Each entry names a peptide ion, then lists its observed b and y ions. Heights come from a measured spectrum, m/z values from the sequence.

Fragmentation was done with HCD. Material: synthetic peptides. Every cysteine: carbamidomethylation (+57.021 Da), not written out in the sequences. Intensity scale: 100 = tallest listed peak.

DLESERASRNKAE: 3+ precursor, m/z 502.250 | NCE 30
148.0604 7 y1, 219.0975 2 y2, 229.1183 10 b2, 358.1609 1 b3, 466.2570 4 y8^2
530.7783 3 y9^2, 574.2944 32 y10^2, 638.8157 100 y11^2, 643.8260 8 b11^2, 679.3445 7 b12^2
695.3577 4 y12^2

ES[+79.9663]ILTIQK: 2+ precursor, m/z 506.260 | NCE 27
147.1128 28 y1, 275.1714 22 y2, 297.0482 4 b2, 301.6972 4 y5^2, 388.2554 29 y3
410.1323 3 b3, 489.3031 100 y4, 602.3872 76 y5, 715.4713 8 y6, 882.4696 2 y7

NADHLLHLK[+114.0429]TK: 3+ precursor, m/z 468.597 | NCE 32
147.1128 18 y1, 186.0873 27 b2, 248.1605 40 y2, 301.1143 4 b3, 302.1949 5 y4^2
370.7243 38 y5^2, 401.2037 12 b7^2, 427.2664 10 y6^2, 438.1732 12 b4, 457.7458 2 b8^2
483.8084 24 y7^2, 490.2984 100 y3, 551.2573 22 b5, 552.3378 73 y8^2, 578.8147 4 b9^2
603.3824 99 y4, 609.8513 54 y9^2, 629.3386 4 b10^2, 645.3699 45 y10^2, 664.3413 25 b6
740.4413 57 y5, 801.4002 7 b7, 853.5254 50 y6, 914.4843 2 b8, 966.6095 23 y7

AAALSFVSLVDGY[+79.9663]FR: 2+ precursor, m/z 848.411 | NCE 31
143.0815 16 b2, 175.1190 12 y1, 214.1186 47 b3, 414.2347 5 b5, 561.3031 4 b6
622.2385 51 y4, 660.3715 4 b7, 737.2654 40 y5, 836.3339 49 y6, 949.4179 31 y7
1036.4500 100 y8, 1135.5183 57 y9, 1282.5868 32 y10, 1369.6188 44 y11

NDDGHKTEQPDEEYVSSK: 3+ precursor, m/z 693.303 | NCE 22
147.1128 5 y1, 230.0771 25 b2, 234.1448 5 y2, 321.1768 17 y3, 345.1041 10 b3
402.1255 3 b4, 420.2453 5 y4, 449.1885 10 b8^2, 513.2178 90 b9^2, 527.2404 100 y9^2
539.1844 7 b5, 561.7441 10 b10^2, 583.3086 8 y5, 591.2697 10 y10^2, 619.2576 25 b11^2
667.2794 13 b6, 683.7789 17 b12^2, 706.3148 3 y12^2, 712.3512 12 y6, 748.3002 12 b13^2
768.3271 3 b7, 770.3623 18 y13^2, 829.8319 7 b14^2, 838.8917 10 y14^2, 841.3938 13 y7
867.4025 25 y15^2, 879.3661 10 b15^2, 897.3697 12 b8, 922.8821 5 b16^2, 924.9160 42 y16^2
956.4207 10 y8, 966.3981 7 b17^2, 982.4294 7 y17^2, 1025.4282 28 b9, 1053.4735 75 y9
1181.5321 3 y10

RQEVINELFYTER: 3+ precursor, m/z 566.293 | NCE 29
175.1190 9 y1, 257.1426 3 b4^2, 284.6399 2 y4^2, 304.1616 4 y2, 313.6847 4 b5^2
358.1741 4 y5^2, 370.7061 4 b6^2, 405.2092 22 y3, 414.2096 11 b3, 435.2274 18 b7^2
513.2780 32 b4, 568.2725 59 y4, 626.3621 32 b5, 715.3409 100 y5, 740.4050 28 b6
828.4250 22 y6, 869.4476 72 b7, 957.4677 8 y7, 982.5316 22 b8, 1071.5105 7 y8
1129.6000 5 b9

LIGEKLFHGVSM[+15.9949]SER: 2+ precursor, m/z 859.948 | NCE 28
175.1190 25 y1, 227.1754 21 b2, 391.1936 9 y3, 413.2395 30 b4, 541.3344 22 b5
625.2610 25 y5, 653.8323 49 y11^2, 654.4185 61 b6, 718.3536 16 y12^2, 724.3294 11 y6
746.8643 100 y13^2, 781.3509 75 y7, 801.4869 46 b7, 803.4063 19 y14^2, 918.4098 85 y8
938.5458 44 b8, 1065.4781 73 y9, 1094.6357 21 b10, 1178.5623 56 y10, 1306.6572 18 y11

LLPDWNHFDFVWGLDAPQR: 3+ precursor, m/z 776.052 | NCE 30
175.1190 7 y1, 227.1754 22 b2, 400.2303 30 y3, 471.2674 81 y4, 471.7432 8 y8^2
586.2944 47 y5, 699.3784 26 y6, 739.3774 2 b6, 756.3999 100 y7, 794.3888 7 y13^2
851.4102 2 y14^2, 942.4792 75 y8, 944.4499 10 y15^2, 1001.9634 2 y16^2, 1041.5476 10 y9
1050.4897 50 y17^2, 1138.5316 2 b9, 1188.6160 8 y10, 1285.6000 8 b10, 1303.6429 10 y11
1384.6685 12 b11, 1450.7114 10 y12, 1587.7703 2 y13

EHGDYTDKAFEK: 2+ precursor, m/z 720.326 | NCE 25
147.1128 17 y1, 267.1088 81 b2, 276.1554 15 y2, 324.1302 7 b3, 423.2238 16 y3
439.1572 11 b4, 494.2609 13 y4, 587.2748 9 y10^2, 602.2205 8 b5, 622.3559 32 y5
647.2728 12 b11^2, 655.8042 63 y11^2, 737.3828 5 y6, 818.2952 15 b7, 838.4305 12 y7
946.3901 4 b8, 1001.4938 26 y8, 1017.4272 4 b9, 1116.5208 13 y9, 1164.4956 8 b10
1173.5422 100 y10, 1293.5382 11 b11

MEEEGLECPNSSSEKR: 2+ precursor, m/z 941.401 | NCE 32
175.1190 13 y1, 261.0904 31 b2, 303.2139 18 y2, 390.1329 25 b3, 519.1755 4 b4
519.2885 10 y4, 532.7431 4 y9^2, 576.1970 7 b5, 597.2644 3 y10^2, 682.3171 9 y12^2
689.2811 8 b6, 693.3526 11 y6, 746.8384 5 y13^2, 807.3955 4 y7, 811.3597 10 y14^2
818.3237 6 b7, 875.8810 4 y15^2, 904.4483 100 y8, 1064.4789 72 y9, 1193.5215 49 y10
1306.6056 11 y11, 1363.6271 26 y12, 1492.6697 9 y13

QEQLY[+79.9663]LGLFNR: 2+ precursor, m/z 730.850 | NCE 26
175.1190 7 y1, 258.1085 22 b2, 289.1619 17 y2, 386.1670 17 b3, 436.2303 44 y3
499.2511 7 b4, 538.2704 21 y8^2, 549.3143 14 y4, 602.2997 22 y9^2, 606.3358 85 y5
666.8210 3 y10^2, 719.4199 100 y6, 742.2808 7 b5, 855.3648 3 b6, 912.3863 2 b7
962.4495 86 y7, 1025.4703 2 b8, 1075.5336 53 y8, 1203.5922 6 y9, 1332.6348 2 y10

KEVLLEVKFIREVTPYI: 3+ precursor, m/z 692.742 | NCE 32
132.1019 65 y1, 258.1448 12 b2, 295.1652 32 y2, 357.2133 19 b3, 392.2180 66 y3
470.2973 18 b4, 493.2657 13 y4, 543.8315 4 b9^2, 583.3813 19 b5, 633.3663 3 y10^2
678.4241 8 b11^2, 682.9005 2 y11^2, 712.4240 26 b6, 742.9454 15 b12^2, 747.4218 3 y12^2
792.4796 28 b13^2, 803.9638 3 y13^2, 811.4924 22 b7, 843.0034 100 b14^2, 860.5058 5 y14^2
877.4778 7 y7, 891.5298 9 b15^2, 910.0400 4 y15^2, 939.5873 5 b8, 973.0615 25 b16^2
974.5613 11 y16^2, 990.5618 6 y8, 1086.6558 2 b9, 1137.6302 15 y9, 1199.7399 2 b10
1265.7252 5 y10, 1364.7937 2 y11

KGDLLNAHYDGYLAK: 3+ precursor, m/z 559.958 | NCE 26
147.1128 42 y1, 186.1237 5 b2, 218.1499 16 y2, 301.1506 7 b3, 331.2340 7 y3
425.2325 33 b8^2, 483.7376 23 y8^2, 506.7642 9 b9^2, 519.2562 7 y9^2, 527.3188 7 b5
551.3188 19 y5, 564.2776 14 b10^2, 576.2776 7 y10^2, 592.7884 16 b11^2, 632.8196 14 y11^2
641.3617 5 b6, 666.3457 26 y6, 674.3200 37 b12^2, 689.3617 28 y12^2, 712.3988 21 b7
730.8621 23 b13^2, 746.8752 23 y13^2, 766.3806 21 b14^2, 775.3859 100 y14^2, 829.4091 63 y7
849.4577 7 b8, 966.4680 14 y8, 1151.5480 5 y10

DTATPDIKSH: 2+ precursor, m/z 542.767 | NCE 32
156.0768 13 y1, 217.0819 22 b2, 243.1088 12 y2, 288.1190 18 b3, 348.6874 34 y6^2
371.2037 14 y3, 389.1667 14 b4, 399.2112 12 y7^2, 434.7298 1 y8^2, 484.2878 18 y4
599.3148 8 y5, 696.3675 100 y6, 797.4152 15 y7, 868.4523 13 y8